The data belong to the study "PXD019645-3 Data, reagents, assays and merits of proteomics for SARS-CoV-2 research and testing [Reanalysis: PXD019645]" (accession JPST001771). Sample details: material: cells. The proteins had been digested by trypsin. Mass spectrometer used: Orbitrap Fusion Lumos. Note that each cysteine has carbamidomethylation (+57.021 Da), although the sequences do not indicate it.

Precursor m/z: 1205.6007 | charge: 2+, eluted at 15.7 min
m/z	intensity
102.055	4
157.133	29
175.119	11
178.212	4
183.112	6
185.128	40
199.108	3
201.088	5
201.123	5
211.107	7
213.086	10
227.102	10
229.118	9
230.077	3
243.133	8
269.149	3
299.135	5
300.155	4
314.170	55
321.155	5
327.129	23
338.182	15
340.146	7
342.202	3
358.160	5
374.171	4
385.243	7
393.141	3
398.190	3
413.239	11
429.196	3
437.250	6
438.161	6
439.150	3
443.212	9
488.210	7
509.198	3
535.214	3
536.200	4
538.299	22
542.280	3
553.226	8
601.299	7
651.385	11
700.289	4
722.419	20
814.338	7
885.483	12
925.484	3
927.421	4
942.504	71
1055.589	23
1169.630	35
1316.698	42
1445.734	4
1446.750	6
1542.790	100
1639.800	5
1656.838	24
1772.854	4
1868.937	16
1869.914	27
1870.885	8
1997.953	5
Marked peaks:
175.119 y1
338.182 y2
437.250 y3
538.299 y4
651.385 y5
722.419 y6
885.483 y7
942.504 y8
1055.589 y9
1169.630 y10
1316.698 y11
1445.734 y12
1542.790 y13
1656.838 y14
1997.953 y17
185.128 b2
314.170 b3
413.239 b4
542.280 b5
321.155 y2-NH3
925.484 y8-NH3
1639.800 y14-NH3
157.133 a2
385.243 a4
183.112 internal TV-H2O
199.108 internal EP-CO
201.123 internal TV
211.107 internal EV-H2O
213.086 internal PD
227.102 internal EP
229.118 internal EV
230.077 internal DN
243.133 internal LE
327.129 internal PDN
342.202 internal LEV
358.160 internal EVE
374.171 internal PEF
488.210 internal NPEF
553.226 internal PDNPE
601.299 internal PEFNI
700.289 internal PDNPEF
102.055 Imm-E
Best hit: ALEVEPDNPEFNIGYAITVYR 99%
Modified residues: none | Molecular formula: C110H164N26O35 | Theoretical neutral mass: 2409.1852 Da | Matched intensity: 83% | Backbone bonds with an ion: 18 of 20 | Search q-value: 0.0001 | Precursor neutral mass: 2409.187 Da | Order not shown by the fragments: A1-L2, P6-D7